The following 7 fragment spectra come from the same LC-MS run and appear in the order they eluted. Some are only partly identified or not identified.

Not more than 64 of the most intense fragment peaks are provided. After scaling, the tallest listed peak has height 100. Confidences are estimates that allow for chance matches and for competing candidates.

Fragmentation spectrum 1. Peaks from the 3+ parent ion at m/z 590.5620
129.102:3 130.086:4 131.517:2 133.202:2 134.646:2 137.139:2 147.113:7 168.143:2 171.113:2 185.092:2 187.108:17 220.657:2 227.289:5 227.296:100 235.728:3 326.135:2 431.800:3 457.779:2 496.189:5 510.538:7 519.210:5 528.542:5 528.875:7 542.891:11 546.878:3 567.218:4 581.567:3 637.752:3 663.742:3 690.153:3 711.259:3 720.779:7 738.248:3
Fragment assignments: none
Interpretation: none found

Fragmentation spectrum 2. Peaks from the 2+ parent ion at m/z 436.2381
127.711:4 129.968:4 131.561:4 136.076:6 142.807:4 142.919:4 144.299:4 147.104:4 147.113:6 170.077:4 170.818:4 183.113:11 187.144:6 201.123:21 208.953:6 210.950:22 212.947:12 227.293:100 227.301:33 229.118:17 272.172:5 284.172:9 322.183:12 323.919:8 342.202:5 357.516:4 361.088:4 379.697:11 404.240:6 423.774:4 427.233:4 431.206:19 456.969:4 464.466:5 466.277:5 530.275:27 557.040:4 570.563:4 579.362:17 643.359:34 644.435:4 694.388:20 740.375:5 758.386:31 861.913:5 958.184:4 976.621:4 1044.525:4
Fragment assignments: 147.11 (y1 +K) | 284.17 (y2 +H) | 431.21 (y3 +M(ox)) | 530.28 (y4 +V) | 643.36 (y5 +I) | 322.18 (y5++) | 758.39 (y6 +D) | 379.70 (y6++) | 229.12 (b2 +LD) | 342.20 (b3 +I) | 466.28 (y4-CH4SO) | 579.36 (y5-CH4SO) | 694.39 (y6-CH4SO) | 740.38 (y6-H2O) | 201.12 (a2) | 404.24 (precursor-CH4SO++) | 427.23 (precursor-H2O++)
Interpretation: LDIVM(ox)HK (99%)

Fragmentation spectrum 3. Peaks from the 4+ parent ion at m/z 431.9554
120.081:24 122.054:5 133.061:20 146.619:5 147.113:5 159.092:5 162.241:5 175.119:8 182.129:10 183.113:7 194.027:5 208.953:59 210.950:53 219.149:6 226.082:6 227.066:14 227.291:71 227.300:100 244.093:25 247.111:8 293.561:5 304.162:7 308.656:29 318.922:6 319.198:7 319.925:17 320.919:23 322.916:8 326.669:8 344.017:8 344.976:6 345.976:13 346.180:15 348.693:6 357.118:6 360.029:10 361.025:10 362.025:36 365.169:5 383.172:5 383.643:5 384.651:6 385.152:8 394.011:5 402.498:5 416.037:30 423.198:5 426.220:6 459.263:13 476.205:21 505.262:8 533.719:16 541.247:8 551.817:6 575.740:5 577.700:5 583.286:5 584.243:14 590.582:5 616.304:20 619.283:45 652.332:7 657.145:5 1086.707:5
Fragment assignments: 175.12 (y1 +R) | 426.22 (y3 +NH) | 541.25 (y4 +D) | 383.17 (y6++ +SH) | 476.21 (y8++ +GE) | 533.72 (y9++ +D) | 584.24 (y10++ +T) | 247.11 (b2 +VM(ox)) | 346.18 (b3 +V) | 459.26 (b4 +I) | 183.11 (b2-CH4SO)
Interpretation: VM(ox)VIVTDGESHDNHR (90%)

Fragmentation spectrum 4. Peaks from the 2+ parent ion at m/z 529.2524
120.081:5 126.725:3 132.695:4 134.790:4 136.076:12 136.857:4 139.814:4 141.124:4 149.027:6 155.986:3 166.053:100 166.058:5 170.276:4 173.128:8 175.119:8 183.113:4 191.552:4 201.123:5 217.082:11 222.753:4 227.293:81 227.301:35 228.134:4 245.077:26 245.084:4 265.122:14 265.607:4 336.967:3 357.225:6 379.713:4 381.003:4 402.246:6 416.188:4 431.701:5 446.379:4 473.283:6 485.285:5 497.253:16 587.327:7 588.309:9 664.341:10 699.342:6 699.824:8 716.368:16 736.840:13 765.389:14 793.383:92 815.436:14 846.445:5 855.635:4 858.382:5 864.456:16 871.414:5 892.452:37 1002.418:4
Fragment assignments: 166.05 (y1 +M(ox)) | 265.12 (y2 +V) | 201.12 (b2 +SI) | 357.23 (b3 +R) | 664.34 (b6 +SGY) | 793.38 (b7 +E) | 892.45 (b8 +V) | 183.11 (b2-H2O) | 173.13 (a2) | 765.39 (a7) | 864.46 (a8) | 497.25 (precursor-CH4SO++) | 136.08 (Imm-Y)
Interpretation: SIRSGYEVM(ox) (99%)

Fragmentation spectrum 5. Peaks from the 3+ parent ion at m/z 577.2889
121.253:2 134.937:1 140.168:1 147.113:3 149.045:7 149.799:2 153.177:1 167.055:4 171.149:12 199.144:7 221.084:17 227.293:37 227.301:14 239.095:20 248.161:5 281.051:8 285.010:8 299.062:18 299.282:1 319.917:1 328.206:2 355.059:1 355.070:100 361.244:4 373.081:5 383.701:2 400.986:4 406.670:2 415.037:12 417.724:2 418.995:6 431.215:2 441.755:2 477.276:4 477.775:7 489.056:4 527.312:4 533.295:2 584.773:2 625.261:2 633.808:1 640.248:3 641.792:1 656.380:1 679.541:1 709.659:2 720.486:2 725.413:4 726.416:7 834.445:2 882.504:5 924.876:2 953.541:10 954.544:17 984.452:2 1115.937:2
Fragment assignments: none
Interpretation: not identified

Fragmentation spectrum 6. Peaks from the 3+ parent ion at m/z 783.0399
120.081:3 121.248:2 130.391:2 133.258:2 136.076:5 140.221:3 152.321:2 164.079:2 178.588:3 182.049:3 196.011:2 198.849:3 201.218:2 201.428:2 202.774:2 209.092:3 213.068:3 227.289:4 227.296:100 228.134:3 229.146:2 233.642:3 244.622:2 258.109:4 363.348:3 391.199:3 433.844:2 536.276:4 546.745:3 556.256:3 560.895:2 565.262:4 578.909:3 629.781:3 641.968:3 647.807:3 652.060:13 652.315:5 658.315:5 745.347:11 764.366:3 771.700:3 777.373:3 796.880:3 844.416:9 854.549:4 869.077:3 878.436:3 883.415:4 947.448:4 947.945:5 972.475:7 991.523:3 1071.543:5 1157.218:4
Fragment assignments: 658.32 (y6) | 745.35 (y7 +S) | 844.42 (y8 +V) | 972.48 (y9 +Q) | 1071.54 (y10 +V) | 536.28 (y10++) | 796.88 (y14++) | 947.45 (y17++ +SDV) | 883.42 (b8) | 209.09 (b2-H2O) | 391.20 (internal VQY) | 136.08 (Imm-Y) | 947.95 (y17++ 13C)
Interpretation: EPLNSDVQYTEVQVSSAESHK (90%)

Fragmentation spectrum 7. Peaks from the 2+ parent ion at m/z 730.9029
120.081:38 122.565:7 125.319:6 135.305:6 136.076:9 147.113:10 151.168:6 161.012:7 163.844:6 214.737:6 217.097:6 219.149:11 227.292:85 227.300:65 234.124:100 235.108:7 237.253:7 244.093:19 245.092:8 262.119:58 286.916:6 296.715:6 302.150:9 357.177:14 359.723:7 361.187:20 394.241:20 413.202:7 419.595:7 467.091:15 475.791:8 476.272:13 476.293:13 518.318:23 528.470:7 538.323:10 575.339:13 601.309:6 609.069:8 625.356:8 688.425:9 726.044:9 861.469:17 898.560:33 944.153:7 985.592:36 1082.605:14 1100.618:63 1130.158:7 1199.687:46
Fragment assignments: 147.11 (y1 +K) | 476.27 (y4 +DIT) | 575.34 (y5 +V) | 688.43 (y6 +I) | 898.56 (y8 +PI) | 985.59 (y9 +S) | 1100.62 (y10 +D) | 1199.69 (y11 +V) | 262.12 (b2 +NF) | 361.19 (b3 +V) | 1082.61 (y10-H2O) | 245.09 (b2-NH3) | 234.12 (a2) | 413.20 (internal DSPI) | 538.32 (internal PIIVD) | 120.08 (Imm-F)
Interpretation: NFVDSPIIVDITK (99%)

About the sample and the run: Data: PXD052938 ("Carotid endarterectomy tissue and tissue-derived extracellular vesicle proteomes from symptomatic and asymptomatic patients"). Source organism: Homo sapiens. The digestion used trypsin. Peptides were fragmented with HCD and the spectra were recorded on Orbitrap Exploris 480.